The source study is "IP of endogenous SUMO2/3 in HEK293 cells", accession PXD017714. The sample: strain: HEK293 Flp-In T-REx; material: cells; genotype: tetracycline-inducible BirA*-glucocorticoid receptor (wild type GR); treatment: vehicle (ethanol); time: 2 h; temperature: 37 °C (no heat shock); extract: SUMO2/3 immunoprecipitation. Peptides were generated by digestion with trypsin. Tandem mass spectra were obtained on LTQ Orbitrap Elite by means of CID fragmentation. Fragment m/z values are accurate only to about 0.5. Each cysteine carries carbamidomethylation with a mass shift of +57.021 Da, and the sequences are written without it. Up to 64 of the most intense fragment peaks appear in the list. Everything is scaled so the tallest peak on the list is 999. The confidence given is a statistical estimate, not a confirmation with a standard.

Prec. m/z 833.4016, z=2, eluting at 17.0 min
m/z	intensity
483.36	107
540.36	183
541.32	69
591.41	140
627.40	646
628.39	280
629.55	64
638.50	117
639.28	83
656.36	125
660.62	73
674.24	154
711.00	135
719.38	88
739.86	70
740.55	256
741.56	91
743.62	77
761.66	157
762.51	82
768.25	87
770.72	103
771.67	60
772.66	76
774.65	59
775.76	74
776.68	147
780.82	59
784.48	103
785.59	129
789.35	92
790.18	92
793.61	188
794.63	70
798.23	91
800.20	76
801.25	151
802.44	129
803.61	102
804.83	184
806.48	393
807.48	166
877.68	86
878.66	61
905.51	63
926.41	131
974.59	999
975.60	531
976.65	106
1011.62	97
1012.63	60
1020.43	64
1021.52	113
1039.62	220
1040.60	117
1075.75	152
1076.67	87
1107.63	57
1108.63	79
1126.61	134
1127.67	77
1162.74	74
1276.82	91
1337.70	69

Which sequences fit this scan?
  SGTGSGGSTPHISGPGPGR, probability 0.99

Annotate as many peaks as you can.
y5	483.36
y6	540.36
y6+i	541.32
b8	591.41
y7	627.40
y7+i	628.39
y16²⁺	711.00
y8	740.55
y8+i	741.56
y17²⁺	761.66
b10	789.35
y18²⁺	790.18
y9	877.68
y9+i	878.66
b11	926.41
y10	974.59
y10+i	975.60
b12-H2O	1021.52
b12	1039.62
b12+i	1040.60
y11	1075.75
y11+i	1076.67
b13-H2O	1108.63
b13	1126.61
b13+i	1127.67
y12	1162.74
y14	1276.82
b16	1337.70

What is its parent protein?
BCL11 transcription factor A (BCL11A, Q9H165), residues 714 to 732.

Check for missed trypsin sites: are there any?
No missed cleavages.

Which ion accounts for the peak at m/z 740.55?
What appears at m/z 740.55 is y8, namely the last 8 residues (ISGPGPGR), charge 1+.

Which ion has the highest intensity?
That peak, m/z 974.59, is y10: the last 10 residues (PHISGPGPGR), charge 1+.